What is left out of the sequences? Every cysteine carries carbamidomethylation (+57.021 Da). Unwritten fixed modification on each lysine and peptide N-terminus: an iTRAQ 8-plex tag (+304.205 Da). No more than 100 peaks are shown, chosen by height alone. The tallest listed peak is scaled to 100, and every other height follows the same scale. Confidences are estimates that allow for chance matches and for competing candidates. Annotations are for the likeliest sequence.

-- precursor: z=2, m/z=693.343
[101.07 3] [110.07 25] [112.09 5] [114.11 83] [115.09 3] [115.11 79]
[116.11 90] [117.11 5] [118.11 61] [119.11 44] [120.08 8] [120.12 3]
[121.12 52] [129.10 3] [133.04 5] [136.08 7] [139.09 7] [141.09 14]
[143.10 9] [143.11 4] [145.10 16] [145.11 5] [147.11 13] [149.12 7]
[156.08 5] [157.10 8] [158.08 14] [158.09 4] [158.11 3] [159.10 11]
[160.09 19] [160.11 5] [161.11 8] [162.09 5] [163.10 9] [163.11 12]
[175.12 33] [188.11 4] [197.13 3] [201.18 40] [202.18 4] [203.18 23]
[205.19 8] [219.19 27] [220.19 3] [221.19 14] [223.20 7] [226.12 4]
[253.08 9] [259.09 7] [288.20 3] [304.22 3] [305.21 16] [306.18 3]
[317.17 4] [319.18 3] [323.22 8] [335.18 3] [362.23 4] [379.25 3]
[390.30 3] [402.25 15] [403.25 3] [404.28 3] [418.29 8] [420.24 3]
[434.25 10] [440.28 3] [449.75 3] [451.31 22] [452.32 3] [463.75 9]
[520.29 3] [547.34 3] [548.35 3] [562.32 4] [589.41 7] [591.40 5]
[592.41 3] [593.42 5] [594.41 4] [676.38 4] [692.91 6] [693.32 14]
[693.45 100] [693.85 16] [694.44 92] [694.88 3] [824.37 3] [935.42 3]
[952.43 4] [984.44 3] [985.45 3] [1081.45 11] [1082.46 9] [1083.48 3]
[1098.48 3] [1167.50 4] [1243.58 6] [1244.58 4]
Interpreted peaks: [(175.12, "y1 +R"), (288.20, "y2 +I"), (402.25, "y3 +N"), (824.37, "y6 +CFD"), (952.43, "y7 +Q"), (434.25, "b1 +E"), (562.32, "b2 +Q"), (984.44, "b5 +CFD"), (1098.48, "b6 +N"), (158.09, "y1-NH3"), (935.42, "y7-NH3"), (1081.45, "b6-NH3"), (101.07, "imm(Q)"), (112.09, "imm(R-NH3)"), (133.04, "imm(C(cam))"), (114.11, "tag reporter"), (115.11, "tag reporter"), (116.11, "tag reporter"), (117.11, "tag reporter"), (118.11, "tag reporter"), (119.11, "tag reporter"), (120.12, "tag reporter"), (121.12, "tag reporter"), (403.25, "y3 iso1"), (985.45, "b5 iso1"), (1082.46, "b6-NH3 iso1")]
Best hit: EQCFDNIR (98%)
Molecular formula: C51[13C]7H92N17[15N]O19S
Theoretical neutral mass: 1384.6712 Da
Intensity explained: 42%
Cleavages seen: 5 of 7
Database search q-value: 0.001
From protein: Coronin (C7M84_011876, A0A423T0V7)
Location: 22-29
Order not fixed by the main ion series: C3-D5

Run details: The sample analysed here came from Penaeus vannamei. Proteins were cut into peptides with trypsin. Spectra from Q Exactive HF.